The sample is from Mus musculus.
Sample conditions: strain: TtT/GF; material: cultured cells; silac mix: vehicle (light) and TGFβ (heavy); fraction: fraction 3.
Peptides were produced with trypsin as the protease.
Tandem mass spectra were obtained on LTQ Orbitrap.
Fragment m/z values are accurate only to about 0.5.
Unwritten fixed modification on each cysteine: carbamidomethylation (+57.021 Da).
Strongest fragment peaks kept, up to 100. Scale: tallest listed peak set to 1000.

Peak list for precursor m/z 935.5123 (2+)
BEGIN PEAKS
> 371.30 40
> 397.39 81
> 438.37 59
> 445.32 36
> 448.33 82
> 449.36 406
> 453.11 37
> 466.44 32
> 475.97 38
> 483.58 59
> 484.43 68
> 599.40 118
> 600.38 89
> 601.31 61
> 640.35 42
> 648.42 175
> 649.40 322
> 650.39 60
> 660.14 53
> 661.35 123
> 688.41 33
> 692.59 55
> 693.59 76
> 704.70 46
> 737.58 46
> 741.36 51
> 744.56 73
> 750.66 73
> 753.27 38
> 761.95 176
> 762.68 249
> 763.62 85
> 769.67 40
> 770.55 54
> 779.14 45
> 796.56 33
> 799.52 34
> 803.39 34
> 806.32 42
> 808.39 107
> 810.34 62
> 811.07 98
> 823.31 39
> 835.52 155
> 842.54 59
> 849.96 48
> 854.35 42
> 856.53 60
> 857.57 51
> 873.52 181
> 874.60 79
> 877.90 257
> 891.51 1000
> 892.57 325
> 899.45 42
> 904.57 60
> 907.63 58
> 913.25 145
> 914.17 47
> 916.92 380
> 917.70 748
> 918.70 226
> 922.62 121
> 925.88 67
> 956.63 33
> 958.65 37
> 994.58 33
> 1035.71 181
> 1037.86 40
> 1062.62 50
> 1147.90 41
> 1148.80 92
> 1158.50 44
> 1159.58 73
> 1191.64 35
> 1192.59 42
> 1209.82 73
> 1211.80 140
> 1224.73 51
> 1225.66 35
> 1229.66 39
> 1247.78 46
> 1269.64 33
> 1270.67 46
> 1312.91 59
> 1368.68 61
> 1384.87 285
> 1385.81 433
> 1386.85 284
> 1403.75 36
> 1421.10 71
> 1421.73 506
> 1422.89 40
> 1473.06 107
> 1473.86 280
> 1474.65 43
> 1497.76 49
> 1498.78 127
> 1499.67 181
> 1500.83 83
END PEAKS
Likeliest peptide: DK[Label:13C(6)]FPEVIINFPDPAQK[Label:13C(6)], secure
PTMs: a heavy SILAC label on K2 and a heavy SILAC label on K16
Monoisotopic mass: 1869.0075 Da
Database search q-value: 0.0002
From protein: Vigilin (Hdlbp, Q8VDJ3)
Location: 535-550
Organism: Mus musculus
Neutral mass: 1869.010 Da
Peaks accounted for: y4 449.36, y6 661.35, y7 808.39, y8 922.62, y9 1035.71, y10 1148.80, y11 1247.78, y13 1473.86, y14^2+ 811.07, b3 397.39, b7 835.52, b9 1062.62, b10 1209.82, b12 1421.73, y8-H2O 904.57, y11-H2O 1229.66, b10-H2O 1191.64, b10-NH3 1192.59, b12-H2O 1403.75, b12 isotope 1422.89